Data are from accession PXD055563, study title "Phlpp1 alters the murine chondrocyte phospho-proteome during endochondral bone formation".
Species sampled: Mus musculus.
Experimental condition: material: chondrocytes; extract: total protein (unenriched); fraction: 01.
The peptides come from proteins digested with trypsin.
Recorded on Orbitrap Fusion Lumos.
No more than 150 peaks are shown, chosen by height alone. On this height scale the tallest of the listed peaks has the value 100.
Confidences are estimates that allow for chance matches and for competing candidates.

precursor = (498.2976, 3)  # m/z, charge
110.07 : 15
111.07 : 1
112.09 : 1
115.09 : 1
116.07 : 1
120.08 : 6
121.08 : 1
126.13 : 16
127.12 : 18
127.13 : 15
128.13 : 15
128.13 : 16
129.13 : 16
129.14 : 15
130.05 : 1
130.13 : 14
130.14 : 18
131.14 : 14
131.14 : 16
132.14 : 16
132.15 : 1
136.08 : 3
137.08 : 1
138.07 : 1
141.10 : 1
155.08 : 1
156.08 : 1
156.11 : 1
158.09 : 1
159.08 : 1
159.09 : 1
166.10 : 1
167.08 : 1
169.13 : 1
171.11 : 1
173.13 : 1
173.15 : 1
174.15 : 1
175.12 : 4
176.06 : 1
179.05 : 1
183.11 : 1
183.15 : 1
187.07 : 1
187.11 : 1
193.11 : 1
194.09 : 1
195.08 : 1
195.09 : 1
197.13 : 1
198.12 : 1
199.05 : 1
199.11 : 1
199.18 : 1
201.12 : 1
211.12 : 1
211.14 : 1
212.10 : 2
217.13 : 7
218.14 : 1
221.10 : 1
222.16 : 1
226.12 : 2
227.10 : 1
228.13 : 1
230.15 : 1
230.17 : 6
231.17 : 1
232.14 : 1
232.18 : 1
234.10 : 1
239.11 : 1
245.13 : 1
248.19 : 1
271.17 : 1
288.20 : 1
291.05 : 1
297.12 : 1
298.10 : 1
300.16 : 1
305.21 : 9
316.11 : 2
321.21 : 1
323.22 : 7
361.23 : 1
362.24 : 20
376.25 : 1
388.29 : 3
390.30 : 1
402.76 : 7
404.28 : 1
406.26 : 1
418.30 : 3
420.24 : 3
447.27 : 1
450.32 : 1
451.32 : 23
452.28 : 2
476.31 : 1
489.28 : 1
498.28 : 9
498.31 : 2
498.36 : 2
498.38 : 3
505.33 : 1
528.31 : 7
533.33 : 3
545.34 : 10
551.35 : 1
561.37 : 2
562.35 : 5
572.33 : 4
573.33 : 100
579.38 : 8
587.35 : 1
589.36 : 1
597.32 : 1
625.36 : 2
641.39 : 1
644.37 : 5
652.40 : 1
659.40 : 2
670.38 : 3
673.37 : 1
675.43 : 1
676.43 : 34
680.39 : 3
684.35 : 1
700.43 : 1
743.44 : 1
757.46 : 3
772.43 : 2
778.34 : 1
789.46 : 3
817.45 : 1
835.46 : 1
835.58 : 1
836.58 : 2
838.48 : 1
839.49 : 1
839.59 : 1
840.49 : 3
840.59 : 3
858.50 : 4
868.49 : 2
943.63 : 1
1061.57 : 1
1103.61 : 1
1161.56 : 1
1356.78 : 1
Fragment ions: 451.32 [y1 +K(+304.21)], 579.38 [y2 +Q], 676.43 [y3 +P], 362.24 [b1 +(+304.21)-G], 573.33 [b3 +PN], 670.38 [b4 +P], 817.45 [b5 +F], 561.37 [y2-H2O], 562.35 [y2-NH3], 659.40 [y3-NH3], 545.34 [a3], 789.46 [a5], 198.12 [PQ-CO internal], 212.10 [PN internal], 217.13 [PF-CO internal], 226.12 [PQ internal], 245.13 [PF internal], 120.08 [F immonium], 305.21 [tag ion], 126.13 [reporter], 127.12 [reporter], 127.13 [reporter], 128.13 [reporter], 128.13 [reporter], 129.13 [reporter], 129.14 [reporter], 130.13 [reporter], 130.14 [reporter], 131.14 [reporter], 131.14 [reporter], 132.14 [reporter], 132.15 [reporter], 121.08 [F immonium+i], 218.14 [PF-CO internal+i]
Candidate: (+304.21)-GPNPFPQK(+304.21)
P(correct): 0.99
Mods: a TMTpro tag on the N-terminus and a TMTpro tag on K8
Elemental formula: C57[13C]14H111N13[15N]4O17
Monoisotopic mass: 1491.8695 Da
Precursor error: +1.0 ppm
Intensity explained: 71%
Cleavages seen: 6 of 7
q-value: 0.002
Species: Mus musculus